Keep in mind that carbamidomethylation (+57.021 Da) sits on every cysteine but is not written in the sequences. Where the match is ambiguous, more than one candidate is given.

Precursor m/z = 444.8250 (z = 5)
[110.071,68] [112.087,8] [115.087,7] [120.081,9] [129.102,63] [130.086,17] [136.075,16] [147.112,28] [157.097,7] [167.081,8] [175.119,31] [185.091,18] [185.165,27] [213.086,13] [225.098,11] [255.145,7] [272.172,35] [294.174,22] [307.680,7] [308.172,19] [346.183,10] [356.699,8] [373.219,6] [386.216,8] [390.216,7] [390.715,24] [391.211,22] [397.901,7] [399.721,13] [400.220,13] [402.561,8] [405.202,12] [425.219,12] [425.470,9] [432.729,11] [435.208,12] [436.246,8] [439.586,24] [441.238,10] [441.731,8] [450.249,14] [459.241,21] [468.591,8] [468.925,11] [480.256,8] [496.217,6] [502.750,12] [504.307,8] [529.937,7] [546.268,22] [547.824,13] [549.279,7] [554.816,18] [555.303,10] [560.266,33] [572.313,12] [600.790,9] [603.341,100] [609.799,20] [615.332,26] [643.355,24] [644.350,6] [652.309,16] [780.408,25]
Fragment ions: 175.119 is y1 +R, 272.172 is y2 +P, 373.219 is y3 +T, 572.313 is y5 +QA, 643.355 is y6 +A, 780.408 is y7 +H, 459.241 is y8^2+ +H, 502.750 is y9^2+ +S, 546.268 is y10^2+ +S, 652.309 is y12^2+ +PD, 435.208 is y12^3+, 255.145 is y2-NH3, 405.202 is b3-NH3, 615.332 is b5-NH3, 307.680 is b5-H2O^2+, 308.172 is b5-NH3^2+, 356.699 is b6-NH3^2+, 399.721 is b7-H2O^2+, 450.249 is b8-H2O^2+, 110.071 is imm H, 112.087 is imm R-NH3
Putative peptide: QHRPLPSTPDSSHHAQATPR
Confidence in the match: 99%
Theoretical neutral mass: 2219.0944 Da | Mass error: -2.6 ppm

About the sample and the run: This sample is of Homo sapiens origin. Experimental condition: strain: VCaP; material: prostate cancer cell line. Digestion protease: trypsin. The instrument was Q Exactive Plus, and the fragmentation method was HCD.